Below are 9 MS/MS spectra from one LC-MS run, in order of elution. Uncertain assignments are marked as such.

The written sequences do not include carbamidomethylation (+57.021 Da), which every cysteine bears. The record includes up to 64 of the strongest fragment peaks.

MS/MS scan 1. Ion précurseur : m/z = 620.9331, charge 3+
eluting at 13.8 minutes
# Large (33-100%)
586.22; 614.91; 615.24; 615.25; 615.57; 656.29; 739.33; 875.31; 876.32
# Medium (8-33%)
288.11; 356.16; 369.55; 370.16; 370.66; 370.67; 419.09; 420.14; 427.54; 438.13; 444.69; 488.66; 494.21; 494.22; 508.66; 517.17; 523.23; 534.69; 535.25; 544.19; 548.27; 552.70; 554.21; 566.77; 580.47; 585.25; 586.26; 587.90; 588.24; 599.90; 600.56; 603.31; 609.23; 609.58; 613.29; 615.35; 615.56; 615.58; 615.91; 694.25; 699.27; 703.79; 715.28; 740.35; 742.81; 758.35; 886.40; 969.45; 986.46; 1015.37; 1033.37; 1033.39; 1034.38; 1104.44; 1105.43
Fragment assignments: 586.22 y4+ | 715.28 y5+ +E | 875.31 y6+ +C | 438.13 y6++ | 488.66 y7++ +T | 1033.39 y8+ +G | 517.17 y8++ | 1104.44 y9+ +A | 552.70 y9++ | 603.31 y10++ +T | 585.25 b5+ | 656.29 b6+ +A | 986.46 b10+ | 494.22 b10++ | 739.33 b7-H2O+ | 614.91 precursor-H2O+++ | 876.32 y6+ M+1 | 1034.38 y8+ M+1
Proposed sequence: GHYLNATAGTCEEM(ox)YK 99%
Monoisotopic mass: 1859.7818 Da
Precursor mass error: -2.3 ppm
Bond coverage: 8 of 15
Protein: Ribulose bisphosphate carboxylase large chain (rbcL, P00878)

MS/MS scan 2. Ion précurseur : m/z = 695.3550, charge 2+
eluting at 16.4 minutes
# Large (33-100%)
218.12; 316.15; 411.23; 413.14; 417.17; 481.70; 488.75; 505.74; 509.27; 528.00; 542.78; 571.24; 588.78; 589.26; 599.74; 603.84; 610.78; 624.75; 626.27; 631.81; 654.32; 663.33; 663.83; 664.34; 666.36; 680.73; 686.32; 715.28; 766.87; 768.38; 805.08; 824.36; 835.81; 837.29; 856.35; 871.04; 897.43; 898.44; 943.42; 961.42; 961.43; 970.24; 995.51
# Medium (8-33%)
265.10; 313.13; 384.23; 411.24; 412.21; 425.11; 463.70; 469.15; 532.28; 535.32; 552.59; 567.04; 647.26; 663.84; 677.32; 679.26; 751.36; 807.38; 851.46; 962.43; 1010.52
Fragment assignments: 824.36 y8+ | 961.43 y9+ +H | 316.15 b3+ +TLT | 768.38 b7+ | 995.51 b10+ +GIG | 411.23 b4-H2O+ | 807.38 b8-H2O+ or y8-NH3+ | 686.32 precursor-H2O++ | 962.43 y9+ M+1
Proposed sequence: TLTIHDSGIGM(ox)TK 60%; or none of these 40%

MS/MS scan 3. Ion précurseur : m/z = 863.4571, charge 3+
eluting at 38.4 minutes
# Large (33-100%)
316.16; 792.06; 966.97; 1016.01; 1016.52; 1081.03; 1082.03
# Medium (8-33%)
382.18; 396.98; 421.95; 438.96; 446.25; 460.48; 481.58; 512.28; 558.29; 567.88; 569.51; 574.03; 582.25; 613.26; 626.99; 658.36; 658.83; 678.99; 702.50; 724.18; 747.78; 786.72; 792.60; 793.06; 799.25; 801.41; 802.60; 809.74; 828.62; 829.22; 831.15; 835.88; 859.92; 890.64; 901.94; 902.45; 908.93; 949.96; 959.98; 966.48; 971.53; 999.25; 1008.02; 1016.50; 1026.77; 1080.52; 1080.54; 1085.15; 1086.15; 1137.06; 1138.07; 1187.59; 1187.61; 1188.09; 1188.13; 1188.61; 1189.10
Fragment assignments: 702.50 y6+ | 801.41 y13++ | 901.94 y15++ +SN | 966.97 y16++ +E | 1016.01 y17++ +V | 1081.03 y18++ +E | 1137.06 y19++ +L | 1187.61 y20++ +T | 792.06 y20+++ | 316.16 b3+ +TIT | 558.29 b5+ +LE | 658.83 b12++
Proposed sequence: TITLEVESNDTIDNVK(gg)AKIQDK 70%; or TITLEVESNDTIDNVKAK(gg)IQDK 15%; or none of these 15%
Positional isomers that this scan does not fully resolve.
Protein: Ubiquitin-ribosomal protein eL40 fusion protein (A0A7L5NVQ0)

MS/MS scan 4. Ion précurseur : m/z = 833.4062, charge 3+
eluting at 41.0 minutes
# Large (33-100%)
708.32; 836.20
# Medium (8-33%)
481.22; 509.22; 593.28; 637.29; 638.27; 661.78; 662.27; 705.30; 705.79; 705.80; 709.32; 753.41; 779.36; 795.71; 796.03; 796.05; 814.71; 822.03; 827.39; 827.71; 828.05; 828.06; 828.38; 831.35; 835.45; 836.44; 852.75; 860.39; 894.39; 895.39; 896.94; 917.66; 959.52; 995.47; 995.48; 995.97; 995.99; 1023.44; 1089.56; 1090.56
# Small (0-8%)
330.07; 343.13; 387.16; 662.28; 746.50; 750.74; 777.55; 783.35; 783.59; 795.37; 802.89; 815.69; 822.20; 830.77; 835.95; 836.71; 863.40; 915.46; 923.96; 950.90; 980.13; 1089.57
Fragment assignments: 637.29 y5+ | 708.32 y6+ +A | 779.36 y7+ +A | 894.39 y8+ +D | 1023.44 y9+ +E | 661.78 y11++ +GK(gg) | 705.30 y12++ +S | 995.97 y17++ | 509.22 b4+ | 863.40 b7+ +PEQ | 1089.56 b9+ +LI | 802.89 b13++ | 860.39 b14++ +D | 481.22 a4+ | 827.71 precursor-H2O+++ | 638.27 y5+ M+1 | 709.32 y6+ M+1 | 895.39 y8+ M+1
Proposed sequence: (pyro)-QLFHPEQLISGK(gg)EDAANNYAR 90%
Monoisotopic mass: 2497.1986 Da
Precursor mass error: -0.7 ppm
Bond coverage: 9 of 20

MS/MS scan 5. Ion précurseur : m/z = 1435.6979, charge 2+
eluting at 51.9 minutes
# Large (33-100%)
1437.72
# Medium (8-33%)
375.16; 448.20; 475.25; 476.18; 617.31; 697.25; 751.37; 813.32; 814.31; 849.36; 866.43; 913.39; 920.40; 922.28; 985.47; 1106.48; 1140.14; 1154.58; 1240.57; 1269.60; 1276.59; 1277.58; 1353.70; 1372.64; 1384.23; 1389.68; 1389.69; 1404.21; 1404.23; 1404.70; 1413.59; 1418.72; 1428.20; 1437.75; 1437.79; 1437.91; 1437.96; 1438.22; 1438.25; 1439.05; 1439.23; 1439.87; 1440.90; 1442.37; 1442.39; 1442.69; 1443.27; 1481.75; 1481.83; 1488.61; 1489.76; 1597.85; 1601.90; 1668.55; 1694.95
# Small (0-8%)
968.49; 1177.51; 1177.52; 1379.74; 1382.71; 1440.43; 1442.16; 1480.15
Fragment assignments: 475.25 y5+ | 751.37 y7+ +FE | 1154.58 y12+ | 1269.60 y13+ +D | 1382.71 y14+ +I | 1481.75 y15+ +V | 375.16 b3+ +NM(ox)I | 476.18 b4+ +T | 849.36 b8+ | 920.40 b9+ +A | 1106.48 b11+ +DA | 1177.52 b12+ +A | 1276.59 b13+ +V | 1389.68 b14+ +L | 1488.61 b15+ +V | 1601.90 b16+ +I | 617.31 b6-NH3+ | 1372.64 b14-NH3+ | 448.20 a4+ | 1277.58 b13+ M+1 | 1489.76 b15+ M+1
Proposed sequence: NM(ox)ITGTSQADAAVLVIDSTTGGFEAGISK 90%
Monoisotopic mass: 2869.4015 Da
Precursor mass error: -7.1 ppm
Bond coverage: 13 of 28

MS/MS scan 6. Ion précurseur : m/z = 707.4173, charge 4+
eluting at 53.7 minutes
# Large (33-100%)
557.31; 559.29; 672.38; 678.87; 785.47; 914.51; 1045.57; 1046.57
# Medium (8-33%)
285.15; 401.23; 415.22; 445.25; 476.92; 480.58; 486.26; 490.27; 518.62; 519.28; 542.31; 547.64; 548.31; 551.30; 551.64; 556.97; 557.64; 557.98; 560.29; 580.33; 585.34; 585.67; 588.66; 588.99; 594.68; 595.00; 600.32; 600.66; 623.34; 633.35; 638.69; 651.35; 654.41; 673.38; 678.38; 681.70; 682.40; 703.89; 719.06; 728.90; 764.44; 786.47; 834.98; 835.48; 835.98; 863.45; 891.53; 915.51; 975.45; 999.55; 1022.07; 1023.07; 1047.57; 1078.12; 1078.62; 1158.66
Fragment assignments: 445.25 y4+ | 559.29 y5+ +N | 672.38 y6+ +I | 785.47 y7+ +L | 914.51 y8+ +E | 1045.57 y9+ +M | 1158.66 y10+ +I | 999.55 y20++ | 285.15 b6++ | 682.40 b7+ +L | 415.22 b8++ +F | 678.87 b15++ | 728.90 b16++ +T | 834.98 b18++ +VL | 557.31 b18+++ | 891.53 b19++ +I | 595.00 b19+++ | 1022.07 b21++ +ME | 1078.62 b22++ +L | 542.31 y5-NH3+ | 551.30 b6-H2O+ | 654.41 y6-H2O+ or a7+ | 560.29 y5+ M+1 | 673.38 y6+ M+1 | 786.47 y7+ M+1 | 915.51 y8+ M+1 | 1046.57 y9+ M+1
Proposed sequence: RGGKIGLFGGAGVGKTVLIMELINNIAK 99%
Monoisotopic mass: 2825.6313 Da
Precursor mass error: +3.1 ppm
Bond coverage: 12 of 27
Protein: ATP synthase subunit beta, chloroplastic (atpB, P31476)

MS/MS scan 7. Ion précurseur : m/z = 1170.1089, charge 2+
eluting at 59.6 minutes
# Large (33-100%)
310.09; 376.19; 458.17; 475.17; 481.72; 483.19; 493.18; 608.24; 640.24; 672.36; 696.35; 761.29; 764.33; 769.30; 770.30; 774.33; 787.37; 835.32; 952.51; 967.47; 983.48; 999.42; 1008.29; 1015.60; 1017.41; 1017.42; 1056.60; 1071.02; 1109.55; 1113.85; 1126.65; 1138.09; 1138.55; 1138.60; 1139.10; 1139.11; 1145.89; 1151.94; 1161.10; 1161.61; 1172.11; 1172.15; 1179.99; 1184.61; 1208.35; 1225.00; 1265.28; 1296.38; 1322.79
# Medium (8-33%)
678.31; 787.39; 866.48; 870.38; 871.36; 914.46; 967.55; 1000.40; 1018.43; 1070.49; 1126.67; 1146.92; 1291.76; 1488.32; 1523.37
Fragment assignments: 672.36 y6+ | 787.37 y7+ +D | 1126.65 y10+ +ILL | 1322.79 y12+ +PV | 493.18 b4+ | 640.24 b5+ +F | 769.30 b6+ +E | 870.38 b7+ +T | 1017.42 b8+ +F | 475.17 b4-H2O+ | 999.42 b8-H2O+ | 1161.10 precursor-H2O++ | 770.30 b6+ M+1 | 1018.43 b8+ M+1
Proposed sequence: M(ox)PTFFETFPVILLDQNGVVR 90%
Monoisotopic mass: 2338.2031 Da
Precursor mass error: +0.0 ppm
Bond coverage: 8 of 19
Protein: Photosystem II CP47 reaction center protein (psbB, P14813)

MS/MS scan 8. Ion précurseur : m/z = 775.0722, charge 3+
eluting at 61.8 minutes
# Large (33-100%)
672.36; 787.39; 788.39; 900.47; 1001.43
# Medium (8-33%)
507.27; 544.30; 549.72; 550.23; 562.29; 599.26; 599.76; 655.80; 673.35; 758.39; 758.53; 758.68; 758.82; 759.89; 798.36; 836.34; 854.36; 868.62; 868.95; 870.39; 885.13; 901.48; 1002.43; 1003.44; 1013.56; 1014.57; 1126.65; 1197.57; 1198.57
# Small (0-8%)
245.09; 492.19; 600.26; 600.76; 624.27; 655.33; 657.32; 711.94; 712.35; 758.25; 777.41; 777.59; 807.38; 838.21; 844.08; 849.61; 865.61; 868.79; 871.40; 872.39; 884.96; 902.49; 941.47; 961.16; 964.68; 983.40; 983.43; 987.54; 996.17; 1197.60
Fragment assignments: 544.30 y5+ | 672.36 y6+ +Q | 787.39 y7+ +D | 900.47 y8+ +L | 1013.56 y9+ +L | 507.27 y9++ | 1126.65 y10+ +I | 624.27 b5+ | 854.36 b7+ +ET | 1001.43 b8+ +F | 549.72 b9++ +P | 1197.57 b10+ +V | 599.76 b10++ | 655.80 b11++ +I | 712.35 b12++ +L | 655.33 y6-NH3+ | 836.34 b7-H2O+ | 983.43 b8-H2O+ | 673.35 y6+ M+1 | 788.39 y7+ M+1 | 901.48 y8+ M+1 | 1002.43 b8+ M+1
Proposed sequence: MPTFFETFPVILLDQNGVVR 90%
Monoisotopic mass: 2322.2082 Da
Precursor mass error: -5.8 ppm
Bond coverage: 10 of 19
Protein: Photosystem II CP47 reaction center protein (psbB, P14813)

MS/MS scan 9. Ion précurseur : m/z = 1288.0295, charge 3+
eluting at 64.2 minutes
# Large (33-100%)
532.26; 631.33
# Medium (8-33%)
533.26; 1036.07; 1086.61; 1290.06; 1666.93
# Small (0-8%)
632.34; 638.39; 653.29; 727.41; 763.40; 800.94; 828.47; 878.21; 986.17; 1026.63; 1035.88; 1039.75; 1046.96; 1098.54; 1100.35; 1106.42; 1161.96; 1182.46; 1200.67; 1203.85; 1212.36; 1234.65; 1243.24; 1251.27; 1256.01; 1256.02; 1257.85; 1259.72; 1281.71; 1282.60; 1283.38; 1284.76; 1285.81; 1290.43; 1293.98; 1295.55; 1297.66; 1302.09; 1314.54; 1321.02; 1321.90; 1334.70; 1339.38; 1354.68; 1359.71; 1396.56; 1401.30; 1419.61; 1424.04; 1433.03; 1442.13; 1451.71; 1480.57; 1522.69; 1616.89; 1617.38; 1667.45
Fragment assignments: 532.26 y4+ | 631.33 y5+ +V | 1234.65 y10+ | 1283.38 y22++ | 638.39 b6+ | 1026.63 b10+ | 1297.66 b13+ +ASL | 800.94 b15++ +RF | 1036.07 b20++ | 533.26 y4+ M+1 | 632.34 y5+ M+1
Proposed sequence: LIAQVISSLTASLRFDGALNVDITEFQTNLVPYPR 90%
Monoisotopic mass: 3861.0676 Da
Precursor mass error: -0.3 ppm
Bond coverage: 8 of 34

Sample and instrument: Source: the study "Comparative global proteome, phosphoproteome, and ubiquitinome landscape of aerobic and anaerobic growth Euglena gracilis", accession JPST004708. Sample species: Euglena gracilis. The sample: strain: NIES-48; material: cells; treatment: anaerobic (sealed, dark, no shaking, 2 days); medium: nitrogen-free modified Cramer-Myers medium pH 3.5; extract: K-epsilon-GG ubiquitin remnant peptide enrichment; method: timsTOF HT, 60 min gradient, DDA. For digestion, trypsin was used. Fragment masses are of low resolution, good to about 0.5 m/z.